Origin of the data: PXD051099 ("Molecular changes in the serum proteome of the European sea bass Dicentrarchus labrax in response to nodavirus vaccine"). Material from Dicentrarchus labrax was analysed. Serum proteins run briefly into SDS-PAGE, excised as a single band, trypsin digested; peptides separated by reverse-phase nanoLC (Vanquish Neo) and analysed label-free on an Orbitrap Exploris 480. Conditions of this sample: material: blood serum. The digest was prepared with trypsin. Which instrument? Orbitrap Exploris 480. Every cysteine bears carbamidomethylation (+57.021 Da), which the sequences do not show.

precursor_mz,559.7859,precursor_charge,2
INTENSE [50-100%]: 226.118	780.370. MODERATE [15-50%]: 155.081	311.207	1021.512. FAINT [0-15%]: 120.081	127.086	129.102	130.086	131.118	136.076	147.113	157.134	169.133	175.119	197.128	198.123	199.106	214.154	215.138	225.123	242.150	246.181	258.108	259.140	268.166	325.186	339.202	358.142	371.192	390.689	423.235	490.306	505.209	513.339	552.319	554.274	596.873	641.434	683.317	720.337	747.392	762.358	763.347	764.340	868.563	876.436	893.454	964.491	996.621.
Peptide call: PGALPEMFTR
Estimated confidence: confident, 99%
Chemical formula: C50H79N13O14S | Mass error: -1.6 ppm | Intensity explained: 87% | Bonds covered: 8 of 9 | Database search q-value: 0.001 | From protein: Cystatin kininogen-type domain-containing protein (kng1, A0A8P4KQN8) | Taxon: Dicentrarchus labrax | Specificity: one end was not made by the enzyme
Assigned peaks:
  780.37 y6
  226.12 b3
  155.08 b2
  1021.51 y9
  311.21 a4
  339.20 b4
  893.45 y7
  964.49 y8
  554.27 y4
  175.12 y1
  390.69 y6^2
  120.08 Imm-F
  198.12 a3
  127.09 a2
  763.35 y6-NH3
  683.32 y5
  242.15 int. GAL
  876.44 y7-NH3
  358.14 int. PEM
  762.36 y6-H2O
  423.24 y3
  259.14 y2-NH3
  505.21 int. PEMF